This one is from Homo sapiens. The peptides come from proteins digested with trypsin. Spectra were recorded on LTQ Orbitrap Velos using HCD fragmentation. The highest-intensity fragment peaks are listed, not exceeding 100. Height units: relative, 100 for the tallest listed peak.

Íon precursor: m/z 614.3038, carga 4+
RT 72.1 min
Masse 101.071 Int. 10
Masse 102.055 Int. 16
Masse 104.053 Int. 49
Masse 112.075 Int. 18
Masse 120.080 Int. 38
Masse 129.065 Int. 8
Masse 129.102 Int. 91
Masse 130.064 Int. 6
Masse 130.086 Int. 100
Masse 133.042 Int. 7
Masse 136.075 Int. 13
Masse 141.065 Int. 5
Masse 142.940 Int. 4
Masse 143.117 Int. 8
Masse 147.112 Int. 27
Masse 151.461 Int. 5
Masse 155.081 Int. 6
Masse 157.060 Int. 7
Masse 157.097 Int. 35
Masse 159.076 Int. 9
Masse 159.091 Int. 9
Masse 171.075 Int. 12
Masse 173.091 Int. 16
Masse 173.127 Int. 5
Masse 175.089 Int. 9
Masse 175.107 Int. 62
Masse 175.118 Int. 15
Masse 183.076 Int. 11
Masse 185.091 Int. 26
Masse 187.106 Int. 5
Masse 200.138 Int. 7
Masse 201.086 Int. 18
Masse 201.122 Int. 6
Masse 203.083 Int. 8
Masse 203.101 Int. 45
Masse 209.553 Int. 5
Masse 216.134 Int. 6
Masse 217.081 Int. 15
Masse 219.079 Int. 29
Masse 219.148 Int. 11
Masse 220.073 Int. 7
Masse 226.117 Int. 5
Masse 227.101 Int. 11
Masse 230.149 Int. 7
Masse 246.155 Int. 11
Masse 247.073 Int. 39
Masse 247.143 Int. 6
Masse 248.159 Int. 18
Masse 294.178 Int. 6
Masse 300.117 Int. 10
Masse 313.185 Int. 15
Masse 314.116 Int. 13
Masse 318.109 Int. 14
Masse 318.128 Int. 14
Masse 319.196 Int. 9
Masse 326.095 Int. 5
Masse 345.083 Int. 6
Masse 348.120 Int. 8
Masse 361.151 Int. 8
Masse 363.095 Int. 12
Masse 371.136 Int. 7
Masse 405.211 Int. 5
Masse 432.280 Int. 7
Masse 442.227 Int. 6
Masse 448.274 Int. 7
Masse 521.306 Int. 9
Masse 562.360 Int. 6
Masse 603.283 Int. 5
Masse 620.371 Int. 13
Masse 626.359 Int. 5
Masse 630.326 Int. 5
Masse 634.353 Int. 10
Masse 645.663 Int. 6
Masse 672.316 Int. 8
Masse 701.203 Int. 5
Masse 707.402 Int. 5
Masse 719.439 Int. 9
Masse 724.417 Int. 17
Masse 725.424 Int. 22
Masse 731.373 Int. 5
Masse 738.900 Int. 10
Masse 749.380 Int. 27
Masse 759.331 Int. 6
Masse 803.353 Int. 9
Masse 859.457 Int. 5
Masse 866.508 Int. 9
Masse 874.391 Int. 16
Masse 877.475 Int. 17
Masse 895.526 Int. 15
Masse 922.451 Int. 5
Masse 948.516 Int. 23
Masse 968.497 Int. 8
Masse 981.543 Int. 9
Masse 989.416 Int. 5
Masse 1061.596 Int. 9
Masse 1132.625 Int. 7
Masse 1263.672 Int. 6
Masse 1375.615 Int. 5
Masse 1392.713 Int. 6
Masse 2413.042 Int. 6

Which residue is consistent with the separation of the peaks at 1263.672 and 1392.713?
The difference is 129.041, which corresponds to glutamate (E), residue mass 129.043.

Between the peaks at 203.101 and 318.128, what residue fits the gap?
The difference is 115.027, which corresponds to aspartate (D), residue mass 115.027.

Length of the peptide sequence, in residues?
23 residues long.

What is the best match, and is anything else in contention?
  TTDMAPSKETEMALAKDMALATK (99%)

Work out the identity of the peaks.
102.055 is immonium E; 104.053 is immonium M; 129.102 is y1-H2O; 130.086 is y1-NH3; 147.112 is y1; 175.107 is a2; 185.091 is b2-H2O; 203.101 is b2; 230.149 is y2-H2O; 248.159 is y2; 300.117 is b3-H2O; 313.185 is internal PSK; 318.109 is internal DMA; 318.128 is b3; 319.196 is y3; 348.120 is internal TDM; 432.280 is y4; 442.227 is internal PSKE; 634.353 is y6; 645.663 is y18^3; 672.316 is internal PSKETE; 731.373 is y7-H2O; 749.380 is y7; 877.475 is y8; 948.516 is y9; 1061.596 is y10; 1132.625 is y11; 1263.672 is y12; 1392.713 is y13

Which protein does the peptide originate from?
Microtubule-associated protein 4 (MAP4, P27816), residues 247 to 269.

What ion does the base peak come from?
The ion y1-NH3 gives the peak at m/z 130.086; it corresponds to the last residue (K), charge 1+ after loss of ammonia.

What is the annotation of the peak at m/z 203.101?
What appears at m/z 203.101 is b2, namely the first 2 residues (TT), charge 1+.